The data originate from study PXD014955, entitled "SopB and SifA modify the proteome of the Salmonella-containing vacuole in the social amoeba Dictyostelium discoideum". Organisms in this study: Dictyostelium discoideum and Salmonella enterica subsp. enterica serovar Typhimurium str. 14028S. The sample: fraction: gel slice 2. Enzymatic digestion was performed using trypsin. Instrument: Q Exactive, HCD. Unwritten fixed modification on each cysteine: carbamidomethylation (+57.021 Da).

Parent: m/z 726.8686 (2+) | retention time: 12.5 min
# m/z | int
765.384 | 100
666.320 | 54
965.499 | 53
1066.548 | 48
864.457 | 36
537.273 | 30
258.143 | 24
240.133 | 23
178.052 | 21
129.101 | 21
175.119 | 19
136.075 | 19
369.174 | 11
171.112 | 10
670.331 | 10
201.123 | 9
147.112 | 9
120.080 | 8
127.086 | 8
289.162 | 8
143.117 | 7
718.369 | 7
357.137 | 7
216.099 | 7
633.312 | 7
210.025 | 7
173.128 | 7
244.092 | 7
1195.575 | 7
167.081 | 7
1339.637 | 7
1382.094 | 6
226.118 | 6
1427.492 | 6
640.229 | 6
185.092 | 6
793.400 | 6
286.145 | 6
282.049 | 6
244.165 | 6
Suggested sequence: LGSETTVVEFTNR
How sure: 0.99
Other candidates: -
Mods: none | Mass error: -2.0 ppm | Matched intensity: 76% | Backbone bonds with an ion: 11 of 12 | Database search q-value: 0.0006 | Protein match: Dihydrolipoyl dehydrogenase, mitochondrial (lpd, Q54EW8) | Residues: 215-227 | Observed mass: 1451.723 Da
Fragment assignments:
120.08 imm(F)
143.12 a2
171.11 b2
173.13 int TV-CO
175.12 y1
201.12 int TV
216.10 int TN
240.13 b3-H2O
258.14 b3
289.16 y2
369.17 b4-H2O
537.27 y4
633.31 y11-NH3++
666.32 y5
670.33 y12++
718.37 precursor-NH3++
765.38 y6
864.46 y7
965.50 y8
1066.55 y9
1195.58 y10
1339.64 y12